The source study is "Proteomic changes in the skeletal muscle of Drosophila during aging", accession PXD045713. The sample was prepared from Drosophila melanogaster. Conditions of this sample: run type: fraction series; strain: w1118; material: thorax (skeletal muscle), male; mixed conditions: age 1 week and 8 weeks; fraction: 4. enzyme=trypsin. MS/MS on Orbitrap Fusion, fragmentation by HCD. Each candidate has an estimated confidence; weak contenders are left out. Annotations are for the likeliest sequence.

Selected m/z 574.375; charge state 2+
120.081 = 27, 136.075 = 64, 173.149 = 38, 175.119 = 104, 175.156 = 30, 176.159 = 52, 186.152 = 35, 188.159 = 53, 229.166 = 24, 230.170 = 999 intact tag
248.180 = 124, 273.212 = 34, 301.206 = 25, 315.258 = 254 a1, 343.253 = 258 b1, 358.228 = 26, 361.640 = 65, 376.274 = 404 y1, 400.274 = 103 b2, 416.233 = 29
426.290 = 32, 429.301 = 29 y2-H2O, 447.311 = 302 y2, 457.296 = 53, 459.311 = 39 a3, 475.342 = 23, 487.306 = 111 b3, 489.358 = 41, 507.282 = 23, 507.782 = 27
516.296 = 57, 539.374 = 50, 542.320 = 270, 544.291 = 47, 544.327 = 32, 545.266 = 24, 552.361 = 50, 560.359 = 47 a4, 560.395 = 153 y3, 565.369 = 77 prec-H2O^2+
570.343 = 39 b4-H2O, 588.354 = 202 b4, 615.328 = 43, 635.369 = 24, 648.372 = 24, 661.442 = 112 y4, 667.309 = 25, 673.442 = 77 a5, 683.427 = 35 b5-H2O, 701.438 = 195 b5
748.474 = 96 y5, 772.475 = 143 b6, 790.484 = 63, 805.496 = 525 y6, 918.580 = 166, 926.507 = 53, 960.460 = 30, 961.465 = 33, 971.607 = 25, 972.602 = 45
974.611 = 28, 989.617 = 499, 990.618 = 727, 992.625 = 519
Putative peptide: [+229.1629]-IGSTIAK[+229.1629]
Confidence: secure, 99%
Modified residues: a TMT 6/10/11-plex tag on the N-terminus and a TMT 6/10/11-plex tag on K7
Formula: C46[13C]8H96N10[15N]2O14
Bonds covered: 6 of 6
Measured neutral mass: 1146.735 Da
Order taken from the database: none